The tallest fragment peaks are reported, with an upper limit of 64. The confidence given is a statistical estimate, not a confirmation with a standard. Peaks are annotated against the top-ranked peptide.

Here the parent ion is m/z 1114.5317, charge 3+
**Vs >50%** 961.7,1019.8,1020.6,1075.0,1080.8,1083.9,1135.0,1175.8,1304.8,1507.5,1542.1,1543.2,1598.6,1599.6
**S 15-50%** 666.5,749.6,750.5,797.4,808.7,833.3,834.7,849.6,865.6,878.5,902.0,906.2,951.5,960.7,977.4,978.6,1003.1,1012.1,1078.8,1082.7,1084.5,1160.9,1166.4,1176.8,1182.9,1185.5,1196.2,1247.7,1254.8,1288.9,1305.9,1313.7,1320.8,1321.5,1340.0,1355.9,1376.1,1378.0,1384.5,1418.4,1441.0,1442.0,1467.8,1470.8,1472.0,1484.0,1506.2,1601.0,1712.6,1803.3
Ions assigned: y8 = 961.7; y10 +TL = 1175.8; y11 +E = 1304.8; y12 +Y = 1467.8; b6 = 666.5; b13 = 1470.8; b17²⁺ = 1019.8; b23²⁺ = 1384.5; b24²⁺ +L = 1441.0; b25²⁺ +M = 1506.2; b26²⁺ +A = 1542.1; b27²⁺ +L = 1598.6; b7-H2O = 749.6; b7-NH3 = 750.5; y10 M+1 = 1176.8; y11 M+1 = 1305.9; b13 M+1 = 1472.0
Assignment: (pyro)-QVLDNLTMEKSDLEM(ox)QYETLQEELMALK
Match confidence: 45%
Could also be: (pyro)-QVLDNLTM(ox)EKSDLEMQYETLQEELMALK - 35%; (pyro)-QVLDNLTMEKSDLEMQYETLQEELM(ox)ALK - 15%
Positional isomers that this scan does not fully resolve.
Species: Homo sapiens
Neutral mass: 3340.573 Da

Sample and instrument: Biological source: Arabidopsis thaliana. Protease: trypsin. The data come from LTQ Orbitrap Velos. Low-resolution MS/MS; allow 0.5 m/z on fragment masses.